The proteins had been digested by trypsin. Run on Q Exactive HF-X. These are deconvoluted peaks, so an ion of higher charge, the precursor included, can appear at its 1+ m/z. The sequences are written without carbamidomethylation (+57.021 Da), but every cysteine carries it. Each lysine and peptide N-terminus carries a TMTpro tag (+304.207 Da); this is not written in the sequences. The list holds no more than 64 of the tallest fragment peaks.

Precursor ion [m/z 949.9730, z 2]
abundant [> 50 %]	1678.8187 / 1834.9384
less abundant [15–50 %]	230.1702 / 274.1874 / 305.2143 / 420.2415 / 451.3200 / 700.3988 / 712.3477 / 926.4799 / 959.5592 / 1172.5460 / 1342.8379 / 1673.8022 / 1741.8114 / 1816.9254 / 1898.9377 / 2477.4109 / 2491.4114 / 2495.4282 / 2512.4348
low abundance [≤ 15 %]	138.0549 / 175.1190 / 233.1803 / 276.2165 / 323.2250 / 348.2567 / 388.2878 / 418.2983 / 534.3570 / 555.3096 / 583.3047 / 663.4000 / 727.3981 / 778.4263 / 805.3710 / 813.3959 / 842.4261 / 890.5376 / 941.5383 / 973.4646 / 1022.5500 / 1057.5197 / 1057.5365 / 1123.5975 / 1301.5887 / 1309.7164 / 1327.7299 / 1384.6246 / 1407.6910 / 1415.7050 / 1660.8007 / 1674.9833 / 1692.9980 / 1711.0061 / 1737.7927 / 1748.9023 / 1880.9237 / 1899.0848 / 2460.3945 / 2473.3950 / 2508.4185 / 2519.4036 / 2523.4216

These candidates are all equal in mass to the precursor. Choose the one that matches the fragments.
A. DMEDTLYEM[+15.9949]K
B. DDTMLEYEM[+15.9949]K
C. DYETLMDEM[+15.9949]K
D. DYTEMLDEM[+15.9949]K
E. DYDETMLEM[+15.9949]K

Choice C (DYETLMDEM[+15.9949]K).

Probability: 0.99
Matched peaks:
mz,ion
451.32,y1
727.40,y3
842.43,y4
973.46,y5
420.24,b1
583.30,b2
712.35,b3
813.40,b4
926.48,b5
1057.52,b6
1172.55,b7
1301.59,b8
534.36,y2-CH4SO
663.40,y3-CH4SO
778.43,y4-CH4SO
1022.55,y6-CH4SO
1123.60,y7-CH4SO
1415.71,y9-CH4SO
1384.62,b9-CH4SO
555.31,a2
1898.94,precursor
305.21,whole tag